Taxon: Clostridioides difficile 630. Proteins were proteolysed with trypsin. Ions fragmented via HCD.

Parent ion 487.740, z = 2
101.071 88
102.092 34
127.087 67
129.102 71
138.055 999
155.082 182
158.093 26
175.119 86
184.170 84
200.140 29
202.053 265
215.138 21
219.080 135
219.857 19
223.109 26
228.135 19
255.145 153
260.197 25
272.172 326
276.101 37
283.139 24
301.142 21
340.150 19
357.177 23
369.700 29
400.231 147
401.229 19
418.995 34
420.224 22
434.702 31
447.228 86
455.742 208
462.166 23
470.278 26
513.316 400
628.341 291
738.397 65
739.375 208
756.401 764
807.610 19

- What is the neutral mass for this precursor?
  973.465 Da, where the mass equals 2 times (m/z − 1.00728).

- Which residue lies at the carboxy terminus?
  Arginine [R].

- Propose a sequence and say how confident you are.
  AM[+15.9949]QDIQPR (almost certain)

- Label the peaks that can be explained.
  [(101.071, "immonium Q"), (155.082, "b2-CH4SO"), (158.093, "y1-NH3"), (175.119, "y1"), (219.080, "b2"), (255.145, "y2-NH3"), (272.172, "y2"), (276.101, "M[+15.9949]Q internal"), (283.139, "b3-CH4SO"), (357.177, "QDI internal"), (369.700, "y6-H2O²⁺"), (400.231, "y3"), (455.742, "precursor-CH4SO²⁺"), (462.166, "b4"), (513.316, "y4"), (628.341, "y5"), (738.397, "y6-H2O"), (739.375, "y6-NH3"), (756.401, "y6")]

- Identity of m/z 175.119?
  Identity of m/z 175.119: y1 - the last residue (R), charge 1+.

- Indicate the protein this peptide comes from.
  Sporulation membrane protein SpoIIIJ (oxaA1, Q181T0), residues 50 to 57.

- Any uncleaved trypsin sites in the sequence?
  None.